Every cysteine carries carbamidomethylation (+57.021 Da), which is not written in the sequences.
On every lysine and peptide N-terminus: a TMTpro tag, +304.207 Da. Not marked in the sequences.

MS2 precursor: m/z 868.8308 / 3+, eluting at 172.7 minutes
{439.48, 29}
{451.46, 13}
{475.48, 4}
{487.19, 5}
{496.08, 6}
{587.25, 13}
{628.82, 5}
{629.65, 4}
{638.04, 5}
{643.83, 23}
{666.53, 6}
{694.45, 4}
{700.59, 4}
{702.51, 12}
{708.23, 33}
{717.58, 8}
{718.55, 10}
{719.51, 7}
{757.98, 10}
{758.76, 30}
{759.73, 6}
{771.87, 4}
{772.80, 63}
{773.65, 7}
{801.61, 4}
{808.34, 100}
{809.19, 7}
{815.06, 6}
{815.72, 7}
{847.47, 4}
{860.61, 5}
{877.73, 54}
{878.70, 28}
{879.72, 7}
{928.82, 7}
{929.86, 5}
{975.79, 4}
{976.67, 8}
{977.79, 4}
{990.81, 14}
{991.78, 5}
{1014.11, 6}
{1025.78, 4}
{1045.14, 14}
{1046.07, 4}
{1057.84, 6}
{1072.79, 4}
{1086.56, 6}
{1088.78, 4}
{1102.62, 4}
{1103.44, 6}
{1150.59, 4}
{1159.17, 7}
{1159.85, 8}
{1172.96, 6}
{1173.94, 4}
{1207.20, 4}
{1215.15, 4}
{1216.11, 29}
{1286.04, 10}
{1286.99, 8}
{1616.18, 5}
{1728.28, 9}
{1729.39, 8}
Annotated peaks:
ion	m/z
y1	451.46
y3	666.53
y5	877.73
y5^2	439.48
y6	990.81
y6^2	496.08
b2	475.48
b5	702.51
b6	815.72
b7	928.82
b8	1057.84
b9	1172.96
b9^2	587.25
b10	1286.04
b10^2	643.83
b11^2	708.23
b12^2	772.80
b13^2	808.34
b14	1728.28
y5-NH3	860.61
y5 M+1	878.70
b7 M+1	929.86
y6 M+1	991.78
b9 M+1	1173.94
b10 M+1	1286.99
b14 M+1	1729.39
Possible identities:
1) GLGGILLEDIEEALPNSQK, probability 99%
Elemental formula: C103[13C]14H196N24[15N]4O37
Monoisotopic mass: 2603.4667 Da
Share of listed intensity explained: 64%
Bonds covered: 13 of 18
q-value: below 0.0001
From protein: Transcription initiation factor IIE subunit beta (GTF2E2, P29084)
Precursor neutral mass: 2603.471 Da

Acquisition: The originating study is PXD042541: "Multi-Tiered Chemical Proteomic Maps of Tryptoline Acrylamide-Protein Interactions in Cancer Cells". The sample was taken from Homo sapiens. Recorded for this sample: strain: Ramos; material: cells. Protease used: trypsin. The technique used to fragment the peptides was CID. The fragment scans are low resolution (about ±0.5 m/z).